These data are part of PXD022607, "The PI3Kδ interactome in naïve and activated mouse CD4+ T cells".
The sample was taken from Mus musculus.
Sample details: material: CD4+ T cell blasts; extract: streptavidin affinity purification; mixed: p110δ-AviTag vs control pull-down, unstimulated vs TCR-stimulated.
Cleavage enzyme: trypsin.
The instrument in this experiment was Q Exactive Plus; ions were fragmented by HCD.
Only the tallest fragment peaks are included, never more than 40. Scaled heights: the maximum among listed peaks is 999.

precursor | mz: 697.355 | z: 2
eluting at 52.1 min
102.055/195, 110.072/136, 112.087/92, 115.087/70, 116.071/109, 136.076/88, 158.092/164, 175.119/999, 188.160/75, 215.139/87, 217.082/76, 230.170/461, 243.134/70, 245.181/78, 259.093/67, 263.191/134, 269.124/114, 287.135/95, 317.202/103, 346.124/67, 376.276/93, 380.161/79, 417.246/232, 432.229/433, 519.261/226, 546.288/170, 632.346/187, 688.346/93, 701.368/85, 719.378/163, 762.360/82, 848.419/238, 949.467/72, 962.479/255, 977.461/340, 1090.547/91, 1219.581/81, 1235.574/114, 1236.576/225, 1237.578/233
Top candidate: [TMT6plex]-SDSISEELER
P(correct): 90%
Modifications: a TMT 6/10/11-plex tag on the N-terminus
Monoisotopic mass: 1392.6935 Da
Cleavages seen: 9 of 9
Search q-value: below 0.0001
From protein: KAT8 regulatory NSL complex subunit 1 (Kansl1, Q80TG1)
Peak assignments: y1+ (175.119) | y3+ (417.246) | y4+ (546.288) | y6+ (762.360) | y8+ (962.479) | b1+ (317.202) | b2+ (432.229) | b3+ (519.261) | b4+ (632.346) | b5+ (719.378) | b6+ (848.419) | b7+ (977.461) | b8+ (1090.547) | b9+ (1219.581) | y1-NH3+ (158.092) | y2-NH3+ (287.135) | b5-H2O+ (701.368) | a7+ (949.467) | p-H2O++ (688.346) | int. EL-CO (215.139) | int. SE (217.082) | int. EL (243.134) | int. EE (259.093) | int. SEE (346.124) | imm E (102.055) | imm R-NH3 (112.087) | whole tag (230.170)